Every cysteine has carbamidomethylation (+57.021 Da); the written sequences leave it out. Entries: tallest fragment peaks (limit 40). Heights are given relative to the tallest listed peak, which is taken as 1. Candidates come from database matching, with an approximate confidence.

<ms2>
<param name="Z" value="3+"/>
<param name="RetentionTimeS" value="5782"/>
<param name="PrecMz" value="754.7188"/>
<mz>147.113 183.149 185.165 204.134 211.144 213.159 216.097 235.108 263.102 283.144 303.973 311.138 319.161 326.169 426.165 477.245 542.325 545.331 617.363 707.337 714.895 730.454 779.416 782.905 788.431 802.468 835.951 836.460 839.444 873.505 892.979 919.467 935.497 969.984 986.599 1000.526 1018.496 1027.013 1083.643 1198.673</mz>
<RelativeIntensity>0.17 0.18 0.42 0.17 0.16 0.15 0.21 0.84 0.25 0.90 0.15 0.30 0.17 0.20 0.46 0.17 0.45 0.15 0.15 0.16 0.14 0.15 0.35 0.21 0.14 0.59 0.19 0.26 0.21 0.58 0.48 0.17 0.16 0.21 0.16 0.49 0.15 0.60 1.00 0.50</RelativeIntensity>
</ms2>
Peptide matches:
1. DFSQNLENERDALLSQIAAK | fairly high
Mods: none
Molecular formula: C96H156N28O35
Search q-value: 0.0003
Organism: Bos taurus
Measured neutral mass: 2261.135 Da
Fragment ions:
147.113: y1
235.108: a2
263.102: b2
617.363: y6
714.895: y13++
730.454: y7
779.416: y14++
835.951: y15++
836.460: y15++ isotope
892.979: y16++
1000.526: y18++
Looks chimeric with: FYDPLAGTVLIDGK/2 at m/z 754.90, with y2 204.134, b2 311.138, y3 319.161, b3 426.165, y5 545.331, b6 707.337, y8 802.468, y9 873.505, y11 1083.643, y12 1198.673

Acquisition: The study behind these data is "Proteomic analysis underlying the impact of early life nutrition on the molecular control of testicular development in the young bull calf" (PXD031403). The sample comes from Bos taurus. Experimental condition: material: testes parenchyma. Proteins were subjected to digestion with trypsin. Acquired on Q Exactive with HCD.